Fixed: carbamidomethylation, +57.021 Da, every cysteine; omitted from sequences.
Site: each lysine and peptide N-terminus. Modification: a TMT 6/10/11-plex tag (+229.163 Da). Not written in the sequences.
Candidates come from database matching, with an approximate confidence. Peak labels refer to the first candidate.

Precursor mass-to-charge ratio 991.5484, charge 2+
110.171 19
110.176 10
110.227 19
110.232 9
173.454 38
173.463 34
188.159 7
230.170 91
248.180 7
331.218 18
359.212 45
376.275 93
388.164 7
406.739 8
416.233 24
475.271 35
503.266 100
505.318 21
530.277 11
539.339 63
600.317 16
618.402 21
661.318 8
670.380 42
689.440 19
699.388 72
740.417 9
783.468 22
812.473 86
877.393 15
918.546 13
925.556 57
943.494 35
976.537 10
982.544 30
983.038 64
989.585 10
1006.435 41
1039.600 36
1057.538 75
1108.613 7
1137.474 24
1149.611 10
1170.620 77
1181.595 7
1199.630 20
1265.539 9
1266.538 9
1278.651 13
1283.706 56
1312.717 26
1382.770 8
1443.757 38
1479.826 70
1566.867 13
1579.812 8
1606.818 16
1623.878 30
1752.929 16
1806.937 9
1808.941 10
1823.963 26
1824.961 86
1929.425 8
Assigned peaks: 376.275: y1 +K, 539.339: y2 +Y, 670.380: y3 +M, 783.468: y4 +L, 943.494: y5 +C, 1057.538: y6 +N, 1170.620: y7 +L, 1283.706: y8 +L, 1382.770: y9 +V, 1479.826: y10 +P, 740.417: y10++, 1566.867: y11 +S, 1623.878: y12 +G, 359.212: b1 +E, 416.233: b2 +G, 503.266: b3 +S, 600.317: b4 +P, 699.388: b5 +V, 812.473: b6 +L, 925.556: b7 +L, 1039.600: b8 +N, 1199.630: b9 +C, 1312.717: b10 +L, 1443.757: b11 +M, 1606.818: b12 +Y, 331.218: a1, 475.271: a3, 982.544: prec-H2O++, 983.038: prec-NH3++, 388.164: internal-LNC, 230.170: whole tag
Rank 1: EGSPVLLNCLMYK, very high
Mods: only the fixed ones | Elemental formula: C83[13C]8H150N18[15N]2O24S2 | Theoretical neutral mass: 1981.0782 Da | Mass error: +2.0 ppm | Explained intensity: 71% | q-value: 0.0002 | Protein match: Dolichyl-diphosphooligosaccharide--protein glycosyltransferase subunit STT3A (STT3A, P46977) | Protein positions: 629-641 | Neutral mass: 1981.082 Da | Residues whose order the peaks leave open: none

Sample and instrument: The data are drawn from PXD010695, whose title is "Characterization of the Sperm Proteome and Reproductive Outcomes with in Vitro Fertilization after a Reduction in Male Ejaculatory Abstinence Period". In terms of species, the sample is from Homo sapiens. Conditions of this sample: material: sperm from semen; clinical group: normal. Peptides were generated by digestion with trypsin. Fragmentation was carried out by HCD, with Orbitrap Fusion as the instrument.